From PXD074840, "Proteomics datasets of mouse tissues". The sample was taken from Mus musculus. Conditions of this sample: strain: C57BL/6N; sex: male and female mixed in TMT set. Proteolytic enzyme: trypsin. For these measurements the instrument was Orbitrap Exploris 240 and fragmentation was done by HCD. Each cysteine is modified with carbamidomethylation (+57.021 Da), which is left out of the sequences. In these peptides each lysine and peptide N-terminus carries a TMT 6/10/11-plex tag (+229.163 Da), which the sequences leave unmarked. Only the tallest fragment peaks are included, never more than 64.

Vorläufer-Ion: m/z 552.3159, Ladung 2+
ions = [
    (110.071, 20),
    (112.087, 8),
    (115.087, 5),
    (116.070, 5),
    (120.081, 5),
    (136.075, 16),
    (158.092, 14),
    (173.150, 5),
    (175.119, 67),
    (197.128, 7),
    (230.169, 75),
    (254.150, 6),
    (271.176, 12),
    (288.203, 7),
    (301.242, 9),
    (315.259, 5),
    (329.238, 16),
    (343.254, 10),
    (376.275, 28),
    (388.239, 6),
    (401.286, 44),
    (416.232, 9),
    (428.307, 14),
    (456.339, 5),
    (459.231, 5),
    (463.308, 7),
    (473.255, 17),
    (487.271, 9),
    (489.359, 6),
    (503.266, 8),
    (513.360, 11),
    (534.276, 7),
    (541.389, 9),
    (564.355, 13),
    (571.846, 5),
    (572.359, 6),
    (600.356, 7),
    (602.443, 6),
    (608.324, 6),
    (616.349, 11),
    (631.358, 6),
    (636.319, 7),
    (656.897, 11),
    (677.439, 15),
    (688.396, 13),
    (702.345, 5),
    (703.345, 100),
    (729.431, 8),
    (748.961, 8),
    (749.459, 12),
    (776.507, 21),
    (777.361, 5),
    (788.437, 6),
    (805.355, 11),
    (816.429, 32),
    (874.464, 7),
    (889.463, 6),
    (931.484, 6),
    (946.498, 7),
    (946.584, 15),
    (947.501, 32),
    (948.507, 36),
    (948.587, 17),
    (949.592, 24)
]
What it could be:
  GEATDLLR: 0.99
Mods: only the fixed ones
Molecular formula: C44[13C]4H83N12[15N]O16
Theoretical neutral mass: 1102.6185 Da
Precursor mass error: -1.2 ppm
Matched intensity: 43%
Bonds covered: 5 of 7
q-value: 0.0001
Organism: Mus musculus
Order not fixed by the main ion series: G1-E2, T4-D5
Peak identities:
112.09 imm R-NH3
158.09 y1-NH3
175.12 y1
230.17 tag ion
271.18 y2-NH3
288.20 y2
388.24 a2
401.29 y3
416.23 b2
487.27 b3
688.40 y6
703.35 b5
788.44 a6
816.43 b6